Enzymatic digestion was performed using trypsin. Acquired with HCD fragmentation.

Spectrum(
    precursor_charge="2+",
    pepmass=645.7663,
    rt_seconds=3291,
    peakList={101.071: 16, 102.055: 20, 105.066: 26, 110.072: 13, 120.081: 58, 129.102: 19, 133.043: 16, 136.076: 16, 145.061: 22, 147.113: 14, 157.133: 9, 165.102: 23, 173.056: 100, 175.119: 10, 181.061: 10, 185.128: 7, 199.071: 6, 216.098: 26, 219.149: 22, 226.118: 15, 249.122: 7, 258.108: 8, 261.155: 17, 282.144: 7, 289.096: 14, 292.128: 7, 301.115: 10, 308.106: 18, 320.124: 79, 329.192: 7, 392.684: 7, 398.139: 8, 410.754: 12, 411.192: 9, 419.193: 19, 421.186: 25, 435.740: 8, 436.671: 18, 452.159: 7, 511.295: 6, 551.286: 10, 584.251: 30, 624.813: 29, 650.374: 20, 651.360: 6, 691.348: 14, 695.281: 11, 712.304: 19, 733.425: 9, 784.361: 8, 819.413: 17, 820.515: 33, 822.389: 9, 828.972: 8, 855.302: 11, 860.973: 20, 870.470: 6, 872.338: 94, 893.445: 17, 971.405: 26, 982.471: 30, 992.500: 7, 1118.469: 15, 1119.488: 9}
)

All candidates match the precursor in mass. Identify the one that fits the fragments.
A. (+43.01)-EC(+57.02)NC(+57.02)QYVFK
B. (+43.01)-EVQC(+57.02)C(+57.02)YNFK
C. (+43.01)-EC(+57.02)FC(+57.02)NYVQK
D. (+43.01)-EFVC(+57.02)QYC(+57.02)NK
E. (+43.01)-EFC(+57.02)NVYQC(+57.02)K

Answer: D, (+43.01)-EFVC(+57.02)QYC(+57.02)NK.

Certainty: 99%
Peak identities: 173.06 (b1), 872.34 (y6), 320.12 (b2), 120.08 (immonium F), 584.25 (y4), 971.41 (y7), 421.19 (y3), 145.06 (a1), 102.06 (immonium E), 129.10 (y1-H2O), 712.30 (y5), 419.19 (b3), 436.67 (y6++), 261.16 (y2), 136.08 (immonium Y), 101.07 (immonium Q), 133.04 (immonium C(cam)), 1118.47 (y8), 289.10 (int C(+57.02)Q), 147.11 (y1), 695.28 (y5-NH3), 452.16 (int C(+57.02)QY), 292.13 (a2)
Probably co-isolated: FC(+57.02)YQNTFGPR [z=2] - 175.12 (y1), 308.11 (b2), 329.19 (y3), 691.35 (y6), 819.41 (y7), 982.47 (y8)